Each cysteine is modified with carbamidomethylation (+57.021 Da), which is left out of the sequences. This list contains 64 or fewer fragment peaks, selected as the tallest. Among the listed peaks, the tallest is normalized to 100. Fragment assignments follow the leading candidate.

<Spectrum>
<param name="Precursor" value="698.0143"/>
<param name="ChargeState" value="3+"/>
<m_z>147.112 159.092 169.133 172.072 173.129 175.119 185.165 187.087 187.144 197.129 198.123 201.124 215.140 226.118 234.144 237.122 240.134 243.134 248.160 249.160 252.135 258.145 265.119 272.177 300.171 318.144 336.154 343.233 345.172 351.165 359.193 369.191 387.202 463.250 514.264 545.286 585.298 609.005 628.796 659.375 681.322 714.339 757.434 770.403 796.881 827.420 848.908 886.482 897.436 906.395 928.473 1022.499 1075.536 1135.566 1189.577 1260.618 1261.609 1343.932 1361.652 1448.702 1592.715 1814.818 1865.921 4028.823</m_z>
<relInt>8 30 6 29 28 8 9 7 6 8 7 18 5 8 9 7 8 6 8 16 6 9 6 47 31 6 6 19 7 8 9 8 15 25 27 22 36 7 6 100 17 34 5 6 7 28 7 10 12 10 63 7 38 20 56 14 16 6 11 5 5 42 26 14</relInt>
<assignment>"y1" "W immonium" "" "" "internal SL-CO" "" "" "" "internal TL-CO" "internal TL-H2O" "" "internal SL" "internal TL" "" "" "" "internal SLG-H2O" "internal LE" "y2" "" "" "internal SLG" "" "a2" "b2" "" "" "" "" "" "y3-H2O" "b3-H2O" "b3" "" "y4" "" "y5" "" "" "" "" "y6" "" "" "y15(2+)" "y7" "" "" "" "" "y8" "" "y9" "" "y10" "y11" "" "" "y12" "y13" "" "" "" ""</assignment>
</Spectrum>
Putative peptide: IWSLGSSTANFTLEAHETK, probability 0.99
Monoisotopic mass: 2091.0273 Da | From protein: Coatomer subunit beta' (BJF96_g3590, A0A2J8CRP9) | Protein positions: 167-185 | Taxon: Verticillium dahliae | Observed mass: 2091.021 Da | Order not shown by the fragments: I1-W2, G5-S6, H16-E17

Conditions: The sample was obtained from Verticillium dahliae JR2. Recorded for this sample: strain: JR2; material: mycelium; medium: potato dextrose medium; time: 72 h growth; extract: GFP-Trap affinity pull-down. Proteolytic enzyme: trypsin. Spectrometer: Q Exactive HF. Where isotope peaks gave a fragment's charge, it was converted to its singly charged m/z.